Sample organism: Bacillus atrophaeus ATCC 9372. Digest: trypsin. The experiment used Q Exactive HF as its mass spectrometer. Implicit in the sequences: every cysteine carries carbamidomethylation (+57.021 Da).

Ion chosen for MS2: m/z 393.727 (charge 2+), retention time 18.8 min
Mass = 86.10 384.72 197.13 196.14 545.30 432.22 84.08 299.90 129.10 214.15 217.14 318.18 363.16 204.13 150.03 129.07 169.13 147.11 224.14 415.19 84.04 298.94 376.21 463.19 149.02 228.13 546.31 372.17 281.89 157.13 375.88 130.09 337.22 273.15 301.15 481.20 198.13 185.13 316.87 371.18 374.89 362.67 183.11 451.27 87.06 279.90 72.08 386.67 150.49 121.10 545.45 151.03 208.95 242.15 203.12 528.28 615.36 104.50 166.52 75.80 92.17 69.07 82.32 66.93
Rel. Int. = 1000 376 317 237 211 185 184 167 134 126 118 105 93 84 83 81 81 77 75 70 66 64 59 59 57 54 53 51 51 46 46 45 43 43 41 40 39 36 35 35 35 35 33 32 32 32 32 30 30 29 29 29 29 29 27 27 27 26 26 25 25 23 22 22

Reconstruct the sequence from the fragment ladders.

A precursor at m/z 393.727 with charge 2+ means a neutral mass of 785.439 Da.

y series, read from the C-terminus, starting from water plus a proton (19.018):
y1 147.11: +128.09 = K
y2 204.13: +57.02 = G
y3 318.18: +114.05 = N
y4 432.22: +114.04 = N
y5 545.30: +113.08 = L/I
Remaining mass between the last y ion and MH+: 241.15 = tentatively L/I + Q, order unknown

Partial sequence: (241.15 Da)LNNGK. Read L as L or I.

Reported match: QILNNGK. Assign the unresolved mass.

QI accounts for the 241.15 gap (calc. 241.143).
Peptide mass: 785.440 Da (calculated).

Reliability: 0.99
Annotation: imm(L/I) = 86.10, precursor-H2O^2+ = 384.72, y_5 = 545.30, y_4 = 432.22, imm(K-NH3) = 84.08, y_1-H2O = 129.10, a_2 = 214.15, y_3 = 318.18, y_2 = 204.13, y_1 = 147.11, b_2-H2O = 224.14, y_4-NH3 = 415.19, imm(Q-NH3) = 84.04, int. LN = 228.13, y_1-NH3 = 130.09, b_3-H2O = 337.22, y_5^2+ = 273.15, y_3-NH3 = 301.15, b_4-H2O = 451.27, imm(N) = 87.06, b_2 = 242.15, y_5-NH3 = 528.28